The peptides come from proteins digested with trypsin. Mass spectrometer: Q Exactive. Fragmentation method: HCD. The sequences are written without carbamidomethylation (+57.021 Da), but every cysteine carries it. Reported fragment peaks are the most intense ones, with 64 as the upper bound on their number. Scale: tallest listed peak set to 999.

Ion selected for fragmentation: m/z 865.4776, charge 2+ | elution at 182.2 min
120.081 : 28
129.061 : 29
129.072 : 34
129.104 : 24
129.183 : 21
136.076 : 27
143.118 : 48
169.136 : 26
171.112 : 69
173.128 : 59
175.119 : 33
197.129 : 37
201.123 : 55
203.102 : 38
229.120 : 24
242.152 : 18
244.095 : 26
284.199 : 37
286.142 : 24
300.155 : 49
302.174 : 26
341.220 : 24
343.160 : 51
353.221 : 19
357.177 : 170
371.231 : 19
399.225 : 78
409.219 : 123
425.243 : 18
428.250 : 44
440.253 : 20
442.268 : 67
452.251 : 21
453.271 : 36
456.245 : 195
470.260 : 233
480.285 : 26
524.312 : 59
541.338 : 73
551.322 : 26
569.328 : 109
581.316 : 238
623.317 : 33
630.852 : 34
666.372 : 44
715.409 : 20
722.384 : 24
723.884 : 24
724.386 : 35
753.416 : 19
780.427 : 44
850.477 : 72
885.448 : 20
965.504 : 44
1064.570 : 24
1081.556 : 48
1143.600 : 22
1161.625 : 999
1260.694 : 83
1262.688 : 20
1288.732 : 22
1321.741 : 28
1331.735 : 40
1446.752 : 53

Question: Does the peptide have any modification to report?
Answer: No, nothing to report.

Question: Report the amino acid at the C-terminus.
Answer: Arginine, R.

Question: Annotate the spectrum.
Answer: y1 = 175.12, y3 = 409.22, y5 = 623.32, y6 = 722.38, y7 = 850.48, y8 = 965.50, y9 = 1064.57, y10 = 1161.63, y10++ = 581.32, y11 = 1260.69, y11++ = 630.85, y12 = 1331.74, y13 = 1446.75, y13++ = 723.88, y14++ = 780.43, b2 = 171.11, b3 = 284.20, b4 = 399.23, b5 = 470.26, b6 = 569.33, b7 = 666.37, b13 = 1321.74, y10-H2O = 1143.60, b5-H2O = 452.25, b6-H2O = 551.32, a2 = 143.12, a4 = 371.23, a5 = 442.27, int VP = 197.13, int ID-CO = 201.12, int ID = 229.12, int DAV = 286.14, int IDA = 300.16, int PVDK = 440.25, imm F = 120.08, y13++ iso1 = 724.39

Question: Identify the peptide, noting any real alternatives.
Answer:
#1 GLIDAVPVDKVVDFSR [0.99]

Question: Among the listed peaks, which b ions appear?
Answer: b2, b3, b4, b5, b6, b7 and b13.

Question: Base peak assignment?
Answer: m/z 1161.625 = y10; the last 10 residues (PVDKVVDFSR), charge 1+.

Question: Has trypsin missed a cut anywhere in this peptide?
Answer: 1 (after K10).